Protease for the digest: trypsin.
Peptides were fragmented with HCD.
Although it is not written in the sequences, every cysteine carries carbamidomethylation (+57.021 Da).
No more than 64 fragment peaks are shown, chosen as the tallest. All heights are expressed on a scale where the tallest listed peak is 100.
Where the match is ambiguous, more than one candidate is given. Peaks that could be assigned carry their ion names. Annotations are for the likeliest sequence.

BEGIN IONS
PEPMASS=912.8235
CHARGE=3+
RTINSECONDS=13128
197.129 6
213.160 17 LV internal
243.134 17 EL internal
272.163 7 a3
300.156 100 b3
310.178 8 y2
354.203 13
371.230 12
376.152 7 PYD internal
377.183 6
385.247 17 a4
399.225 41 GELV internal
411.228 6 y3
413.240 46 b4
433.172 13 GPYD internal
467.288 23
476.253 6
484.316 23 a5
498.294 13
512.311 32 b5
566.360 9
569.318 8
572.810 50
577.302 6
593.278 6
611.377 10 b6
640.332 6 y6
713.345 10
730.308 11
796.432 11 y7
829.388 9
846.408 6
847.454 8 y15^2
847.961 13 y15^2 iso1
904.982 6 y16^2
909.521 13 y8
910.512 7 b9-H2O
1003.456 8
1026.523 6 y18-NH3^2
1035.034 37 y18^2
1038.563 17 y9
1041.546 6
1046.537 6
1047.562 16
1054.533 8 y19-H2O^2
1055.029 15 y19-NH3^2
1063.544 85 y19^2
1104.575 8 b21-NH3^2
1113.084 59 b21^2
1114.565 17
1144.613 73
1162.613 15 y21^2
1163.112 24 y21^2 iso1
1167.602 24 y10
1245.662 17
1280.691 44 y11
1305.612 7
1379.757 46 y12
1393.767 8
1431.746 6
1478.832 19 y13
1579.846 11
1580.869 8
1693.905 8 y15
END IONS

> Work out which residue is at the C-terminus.
Lysine, symbol K.

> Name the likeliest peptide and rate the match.
LGELVVGPYDNTVVLEELRAGTTYK
How sure: high

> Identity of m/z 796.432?
Ion y7 is the peak at m/z 796.432: the last 7 residues (RAGTTYK), charge 1+.